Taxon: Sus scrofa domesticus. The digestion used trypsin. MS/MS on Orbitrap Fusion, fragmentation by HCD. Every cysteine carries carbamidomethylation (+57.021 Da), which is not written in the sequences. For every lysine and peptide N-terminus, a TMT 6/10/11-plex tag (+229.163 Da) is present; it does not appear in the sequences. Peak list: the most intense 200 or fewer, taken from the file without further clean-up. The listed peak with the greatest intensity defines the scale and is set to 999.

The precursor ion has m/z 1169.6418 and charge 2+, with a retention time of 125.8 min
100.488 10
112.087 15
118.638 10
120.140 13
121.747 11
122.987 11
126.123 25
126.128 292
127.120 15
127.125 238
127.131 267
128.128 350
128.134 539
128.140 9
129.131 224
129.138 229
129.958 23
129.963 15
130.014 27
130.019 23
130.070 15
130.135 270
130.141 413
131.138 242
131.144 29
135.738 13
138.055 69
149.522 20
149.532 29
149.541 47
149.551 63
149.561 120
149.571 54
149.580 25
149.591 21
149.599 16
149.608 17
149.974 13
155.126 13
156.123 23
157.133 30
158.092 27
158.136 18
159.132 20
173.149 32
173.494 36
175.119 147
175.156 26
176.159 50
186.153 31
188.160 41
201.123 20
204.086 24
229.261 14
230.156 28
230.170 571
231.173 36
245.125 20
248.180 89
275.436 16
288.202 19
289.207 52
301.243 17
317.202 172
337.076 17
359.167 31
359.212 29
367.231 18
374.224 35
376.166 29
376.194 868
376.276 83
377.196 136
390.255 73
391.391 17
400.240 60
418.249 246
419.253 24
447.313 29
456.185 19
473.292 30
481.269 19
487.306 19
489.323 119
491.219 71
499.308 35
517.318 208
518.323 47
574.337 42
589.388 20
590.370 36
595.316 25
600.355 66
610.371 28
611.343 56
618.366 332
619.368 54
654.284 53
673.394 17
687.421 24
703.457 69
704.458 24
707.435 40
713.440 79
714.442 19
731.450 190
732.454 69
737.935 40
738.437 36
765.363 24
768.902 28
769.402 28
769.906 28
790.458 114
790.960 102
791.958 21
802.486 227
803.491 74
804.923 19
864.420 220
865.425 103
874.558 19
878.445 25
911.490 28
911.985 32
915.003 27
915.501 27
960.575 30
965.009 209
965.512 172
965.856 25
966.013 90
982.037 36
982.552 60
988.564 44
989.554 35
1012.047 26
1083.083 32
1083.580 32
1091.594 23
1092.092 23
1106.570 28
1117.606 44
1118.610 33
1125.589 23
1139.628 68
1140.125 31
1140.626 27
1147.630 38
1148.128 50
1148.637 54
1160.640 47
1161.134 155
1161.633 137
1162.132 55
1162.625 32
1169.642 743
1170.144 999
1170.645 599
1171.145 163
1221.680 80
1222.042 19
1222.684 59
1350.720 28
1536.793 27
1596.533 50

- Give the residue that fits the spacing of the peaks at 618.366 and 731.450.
  The spacing of 113.084 matches leucine or isoleucine (L/I), whose residue mass is 113.084.

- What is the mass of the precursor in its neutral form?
  Take the m/z, subtract 1.00728, multiply what remains by 2, and you get 2337.269 Da.

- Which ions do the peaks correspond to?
  y_1 +R 175.119 | y_4 +GGS 376.194 | y_5 +D 491.219 | y_6 +Y 654.284 | y_8 +PL 864.420 | y_9 +K 1221.680 | y_9²⁺ 611.343 | y_10 +E 1350.720 | y_11 +W 1536.793 | y_11²⁺ 768.902 | y_14²⁺ +TLA 911.490 | b_1 +S 317.202 | b_2 +T 418.249 | b_3 +V 517.318 | b_4 +T 618.366 | b_5 +L 731.450 | b_6 +A 802.486 | b_7 +W 988.564 | b_8 +E 1117.606 | b_9²⁺ +K 737.935 | y_1-NH3 158.092 | y_2-NH3 245.125 | y_4-NH3 359.167 | b_2-H2O 400.240 | b_3-H2O 499.308 | b_4-H2O 600.355 | b_5-H2O 713.440 | a_1 289.207 | a_2 390.255 | a_3 489.323 | a_4 590.370 | a_5 703.457 | a_7 960.575 | precursor-H2O²⁺ 1160.640 | precursor-NH3²⁺ 1161.134 | precursor²⁺ 1169.642 | int. TV 201.123 | int. EK 487.306 | imm(R-NH3) 112.087 | whole tag 230.170 | reporter ion 126.123 | reporter ion 126.128 | reporter ion 127.120 | reporter ion 127.125 | reporter ion 127.131 | reporter ion 128.128 | reporter ion 128.134 | reporter ion 128.140 | reporter ion 129.131 | reporter ion 129.138 | reporter ion 130.135 | reporter ion 130.141 | reporter ion 131.138 | reporter ion 131.144 | whole tag 13C 231.173 | y_4 13C 377.196 | b_2 13C 419.253 | b_3 13C 518.323 | b_4 13C 619.368 | a_5 13C 704.458 | b_5-H2O 13C 714.442 | b_5 13C 732.454 | b_9²⁺ 13C 738.437 | y_11²⁺ 13C 769.402 | y_11²⁺ 13C2 769.906 | b_6 13C 803.491 | y_8 13C 865.425 | y_14²⁺ 13C 911.985 | b_8 13C 1118.610 | precursor-NH3²⁺ 13C 1161.633 | precursor-NH3²⁺ 13C2 1162.132 | precursor-NH3²⁺ 13C3 1162.625 | precursor²⁺ 13C 1170.144 | precursor²⁺ 13C2 1170.645 | precursor²⁺ 13C3 1171.145 | y_9 13C 1222.684

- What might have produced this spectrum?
  STVTLAWEKPLYDGGSR, confident, 99%